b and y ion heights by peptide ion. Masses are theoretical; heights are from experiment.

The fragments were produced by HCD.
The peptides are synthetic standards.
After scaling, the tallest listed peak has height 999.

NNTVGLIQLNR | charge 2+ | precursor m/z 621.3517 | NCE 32
175.119 772 y1
229.093 999 b2
289.162 79 y2
322.198 52 y5++
402.246 84 y3
486.231 90 b5
507.309 165 y9++
530.305 518 y4
564.330 47 y10++
643.389 357 y5
712.399 67 b7
756.473 319 y6
813.494 942 y7
912.562 732 y8
1013.610 251 y9

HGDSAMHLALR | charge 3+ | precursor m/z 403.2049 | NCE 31
175.119 999 y1
195.088 60 b2
288.203 556 y2
305.195 443 y5++
310.115 6 b3
359.240 434 y3
368.645 428 b7++
425.187 33 b8++
449.750 113 y8++
460.706 65 b9++
468.184 338 b5
472.324 687 y4
517.248 35 b10++
535.774 257 y10++
599.224 558 b6
609.383 165 y5
740.424 55 y6
811.461 8 y7

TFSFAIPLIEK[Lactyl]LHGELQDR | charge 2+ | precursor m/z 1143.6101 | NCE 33
175.119 75 y1
249.123 88 b2
290.146 17 y2
336.155 62 b3
418.204 17 y3
483.224 28 b4
531.289 57 y4
554.261 101 b5
648.831 8 y10++
660.331 14 y5
667.345 29 b6
705.373 38 y11++
717.353 145 y6
761.915 12 y12++
810.441 236 y13++
854.411 158 y7
866.983 25 y14++
967.496 103 y8
1167.612 111 y9
1296.654 141 y10
1409.738 81 y11
1522.822 53 y12
1619.875 999 y13
1732.959 56 y14
1755.932 7 b15
1803.996 32 y15
1951.065 6 y16

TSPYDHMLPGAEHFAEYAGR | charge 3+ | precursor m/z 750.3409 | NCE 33
175.119 258 y1
189.087 116 b2
232.140 70 y2
286.140 23 b3
303.178 87 y3
466.241 228 y4
475.728 351 y8++
540.249 36 y9++
595.283 251 y5
604.278 88 y11++
652.805 862 y12++
666.321 908 y6
701.289 81 b6
709.347 235 y13++
718.817 30 b13++
774.867 79 y14++
792.351 39 b14++
813.389 999 y7
832.329 114 b7
843.396 139 y15++
900.910 77 y16++
945.413 222 b8
950.448 285 y8
982.441 97 y17++
1030.968 130 y18++
1079.490 99 y9
1150.528 32 y10
1170.525 54 b11
1207.549 100 y11
1299.567 163 b12
1304.602 742 y12
1417.686 132 y13
1548.726 32 y14

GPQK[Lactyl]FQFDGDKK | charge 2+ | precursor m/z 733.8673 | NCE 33
147.113 188 y1
155.081 288 b2
275.208 456 y2
283.140 319 b3
390.235 42 y3
447.256 414 y4
483.256 373 b4
492.743 13 y8++
562.283 242 y5
592.801 19 y9++
630.325 123 b5
656.830 22 y10++
705.357 163 y11++
709.352 386 y6
758.383 69 b6
837.410 320 y7
905.452 33 b7
984.479 999 y8
1020.479 50 b8
1184.595 573 y9
1192.527 44 b10
1312.653 140 y10
1320.622 16 b11

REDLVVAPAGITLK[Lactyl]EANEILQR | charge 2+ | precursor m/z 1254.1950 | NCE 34
175.119 439 y1
286.151 224 b2
303.178 98 y2
401.178 999 b3
416.262 71 y3
514.262 126 b4
529.346 220 y4
613.330 167 b5
658.388 43 y5
712.399 303 b6
772.431 26 y6
783.436 420 b7
843.468 262 y7
951.526 65 b9
972.511 58 y8
1008.547 63 b10
1121.631 110 b11
1172.627 69 y9
1222.679 80 b12
1285.711 44 y10
1335.763 82 b13
1386.759 65 y11
1535.879 48 b14
1556.864 31 y13
1627.901 42 y14
1664.922 98 b15
1724.954 280 y15
1735.959 36 b16
1795.991 169 y16
1895.060 81 y17
1979.044 60 b18

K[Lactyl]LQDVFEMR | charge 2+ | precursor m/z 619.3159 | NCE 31
175.119 772 y1
306.159 255 y2
314.207 554 b2
435.202 84 y3
442.266 106 b3
557.293 66 b4
582.270 221 y4
656.361 22 b5
681.339 257 y5
796.366 665 y6
924.424 999 y7
1037.508 152 y8
1063.513 19 b8

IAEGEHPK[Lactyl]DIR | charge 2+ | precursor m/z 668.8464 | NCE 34
175.119 217 y1
185.128 141 b2
288.203 999 y2
314.171 24 b3
350.703 28 y5++
371.193 14 b4
403.230 32 y3
419.233 95 y6++
500.235 21 b5
512.265 79 y8++
525.249 30 b9++
576.786 81 y9++
603.346 31 y4
612.304 139 y10++
637.294 167 b6
700.399 689 y5
734.347 14 b7
837.458 219 y6
934.463 28 b8
966.500 44 y7
1023.522 177 y8
1049.490 262 b9
1152.564 159 y9
1162.574 10 b10
1223.601 83 y10

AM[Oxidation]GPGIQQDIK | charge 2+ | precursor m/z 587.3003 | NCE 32
147.113 674 y1
219.080 471 b2
260.197 578 y2
276.101 115 b3
373.154 36 b4
375.224 119 y3
449.753 192 y8++
478.264 181 y9++
503.282 146 y4
543.260 170 b6
551.782 82 y10++
631.341 366 y5
671.318 9 b7
744.425 117 y6
799.377 27 b8
801.446 127 y7
898.499 366 y8
914.404 69 b9
955.521 999 y9
1102.556 11 y10

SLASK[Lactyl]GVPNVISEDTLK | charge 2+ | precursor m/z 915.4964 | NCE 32
147.113 67 y1
201.123 240 b2
260.197 26 y2
272.160 177 b3
359.193 115 b4
361.245 39 y3
476.271 77 y4
513.285 45 b10++
558.301 45 y10++
559.309 27 b5
605.314 58 y5
613.343 5 b12++
616.330 28 b6
692.346 226 y6
715.398 63 b7
736.404 4 y13++
805.430 138 y7
815.438 23 y15++
904.499 27 y8
1018.542 25 y9
1025.563 9 b10
1115.594 999 y10
1138.647 2 b11
1214.663 52 y11
1271.684 271 y12
1471.800 15 y13
1558.832 40 y14
1629.869 17 y15